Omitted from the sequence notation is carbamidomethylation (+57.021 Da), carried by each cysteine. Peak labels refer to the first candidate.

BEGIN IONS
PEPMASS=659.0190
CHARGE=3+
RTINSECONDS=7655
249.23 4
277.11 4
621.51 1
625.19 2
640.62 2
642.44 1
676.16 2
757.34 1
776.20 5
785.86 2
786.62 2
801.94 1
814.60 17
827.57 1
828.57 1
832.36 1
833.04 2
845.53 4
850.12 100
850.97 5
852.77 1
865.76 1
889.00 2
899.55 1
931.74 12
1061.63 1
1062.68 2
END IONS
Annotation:
| m/z | ion |
|---|---|
| 785.86 | y14++ |
| 814.60 | y15++ +G |
| 850.12 | y16++ +A |
| 931.74 | y17++ +Y |
| 277.11 | b2 +IY |
| 249.23 | a2 |
Interpretation: IYAGGYAGEILNDLGFK[Label:13C(6)15N(2)]R[Label:13C(6)15N(4)] [good]
Modified residues: a heavy SILAC label on K17 and a heavy SILAC label on R18 | Formula: C78[13C]12H137N17[15N]6O26 | Calculated mass: 1974.0330 Da | Cleavages seen: 4 of 17 | Protein match: Siderophore compound ABC transporter binding protein (sirA, A0A0H3K629) | Location: 207-224 | Species: Staphylococcus aureus | Precursor neutral mass: 1974.035 Da | Residues whose order the peaks leave open: G5-R18

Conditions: Sample origin: Staphylococcus aureus subsp. aureus str. Newman. Digestion protease: trypsin. Acquired with CID fragmentation. Fragments were measured at unit resolution, so match them within 0.5 m/z.